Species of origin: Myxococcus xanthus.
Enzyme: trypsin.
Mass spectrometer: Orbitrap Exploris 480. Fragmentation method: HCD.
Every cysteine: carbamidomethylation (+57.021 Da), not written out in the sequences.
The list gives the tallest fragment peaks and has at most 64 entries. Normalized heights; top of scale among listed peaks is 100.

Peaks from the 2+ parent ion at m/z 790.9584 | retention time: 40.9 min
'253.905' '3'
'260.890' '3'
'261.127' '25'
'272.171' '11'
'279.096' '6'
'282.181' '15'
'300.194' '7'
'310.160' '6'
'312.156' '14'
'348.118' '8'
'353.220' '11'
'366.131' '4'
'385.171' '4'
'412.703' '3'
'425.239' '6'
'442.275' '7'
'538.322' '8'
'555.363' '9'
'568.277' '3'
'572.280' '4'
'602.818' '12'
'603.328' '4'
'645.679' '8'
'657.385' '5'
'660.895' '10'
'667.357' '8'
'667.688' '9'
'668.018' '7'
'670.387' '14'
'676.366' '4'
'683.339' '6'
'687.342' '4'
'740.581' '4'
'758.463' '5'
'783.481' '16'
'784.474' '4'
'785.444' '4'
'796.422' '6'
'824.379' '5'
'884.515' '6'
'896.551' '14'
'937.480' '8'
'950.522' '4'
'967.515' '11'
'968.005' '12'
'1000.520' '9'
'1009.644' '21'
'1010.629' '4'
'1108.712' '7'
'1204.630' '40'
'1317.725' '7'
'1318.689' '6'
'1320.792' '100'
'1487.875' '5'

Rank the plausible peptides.
LM[Oxidation]PDVLLLDLGLPR, probability 99%

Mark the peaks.
1320.792 y12, 261.127 b2, 1009.644 y9, 783.481 y7, 312.156 PDV internal, 896.551 y8, 670.387 y6, 272.171 y2, 660.895 y12++, 555.363 y5, 538.322 PDVLL internal, 667.357 b6-H2O, 442.275 y4, 1108.712 y10, 425.239 PDVL internal, 572.280 b5

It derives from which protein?
Response regulator transcription factor (HNV28_36265, A0A7Y4IQY8), residues 61 to 74 (shared; other genes: 1).

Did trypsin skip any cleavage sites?
Count: 0.

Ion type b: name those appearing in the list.
b2 and b5.